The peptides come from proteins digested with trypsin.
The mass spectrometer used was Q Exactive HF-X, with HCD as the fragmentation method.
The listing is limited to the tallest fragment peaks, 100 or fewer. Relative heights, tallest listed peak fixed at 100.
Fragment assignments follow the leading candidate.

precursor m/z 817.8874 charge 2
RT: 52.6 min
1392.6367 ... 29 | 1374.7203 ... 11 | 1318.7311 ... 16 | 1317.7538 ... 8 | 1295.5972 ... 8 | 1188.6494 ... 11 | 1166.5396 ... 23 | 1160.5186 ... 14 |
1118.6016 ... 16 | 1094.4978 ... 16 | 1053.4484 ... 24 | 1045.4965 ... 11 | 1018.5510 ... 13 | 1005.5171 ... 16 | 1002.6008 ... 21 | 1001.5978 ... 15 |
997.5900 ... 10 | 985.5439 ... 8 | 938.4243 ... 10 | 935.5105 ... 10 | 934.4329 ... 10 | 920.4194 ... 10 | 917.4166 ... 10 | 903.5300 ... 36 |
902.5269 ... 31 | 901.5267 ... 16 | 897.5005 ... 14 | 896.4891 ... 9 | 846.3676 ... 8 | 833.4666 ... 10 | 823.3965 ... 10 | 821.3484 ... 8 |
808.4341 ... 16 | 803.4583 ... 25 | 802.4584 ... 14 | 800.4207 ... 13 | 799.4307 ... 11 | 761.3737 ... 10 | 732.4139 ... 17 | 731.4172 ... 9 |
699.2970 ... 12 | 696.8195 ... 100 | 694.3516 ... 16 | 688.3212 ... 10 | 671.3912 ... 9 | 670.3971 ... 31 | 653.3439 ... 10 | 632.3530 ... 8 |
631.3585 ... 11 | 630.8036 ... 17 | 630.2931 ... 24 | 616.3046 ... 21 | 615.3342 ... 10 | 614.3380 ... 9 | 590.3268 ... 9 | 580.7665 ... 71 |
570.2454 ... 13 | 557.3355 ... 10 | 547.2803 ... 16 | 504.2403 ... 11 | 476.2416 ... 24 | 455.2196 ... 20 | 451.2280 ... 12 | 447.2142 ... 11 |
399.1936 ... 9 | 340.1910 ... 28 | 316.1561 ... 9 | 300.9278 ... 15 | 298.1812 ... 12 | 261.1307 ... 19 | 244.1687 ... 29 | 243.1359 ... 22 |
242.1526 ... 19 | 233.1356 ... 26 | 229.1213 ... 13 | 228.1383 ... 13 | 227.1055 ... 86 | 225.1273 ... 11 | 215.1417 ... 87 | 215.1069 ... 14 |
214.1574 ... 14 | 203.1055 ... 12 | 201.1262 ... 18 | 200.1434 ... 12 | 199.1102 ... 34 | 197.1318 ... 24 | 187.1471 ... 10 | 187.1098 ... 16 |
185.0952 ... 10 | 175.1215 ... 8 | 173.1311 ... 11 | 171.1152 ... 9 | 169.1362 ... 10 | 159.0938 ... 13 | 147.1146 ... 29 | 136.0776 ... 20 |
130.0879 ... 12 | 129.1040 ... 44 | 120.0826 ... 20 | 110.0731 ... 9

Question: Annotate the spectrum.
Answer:
  476.2416 y4
  547.2803 y5 +A
  694.3516 y6 +F
  823.3965 y7 +E
  938.4243 y8 +D
  1053.4484 y9 +D
  1166.5396 y10 +I
  1392.6367 y12 +PE
  696.8195 y12^2+
  243.1359 b2 +EL
  340.1910 b3 +P
  215.1069 y2-H2O
  920.4194 y8-H2O
  225.1273 b2-H2O
  451.2280 b4-H2O
  215.1417 a2
  455.2196 internal-PEID
  570.2454 internal-PEIDD
  699.2970 internal-PEIDDE
  120.0826 imm(F)

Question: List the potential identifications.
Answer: ELPEIDDEFAKDVD [99%]

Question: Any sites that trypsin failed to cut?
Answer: 1, after K11.

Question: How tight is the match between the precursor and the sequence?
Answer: Theoretical m/z 817.8752; mass error +14.9 ppm.

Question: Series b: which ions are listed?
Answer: b2 and b3.

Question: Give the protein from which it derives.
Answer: Trigger factor (tig, A0AB35FYB7, Leuconostoc gelidum), residues 248 to 261 (not unique: other genes encoding it, 1).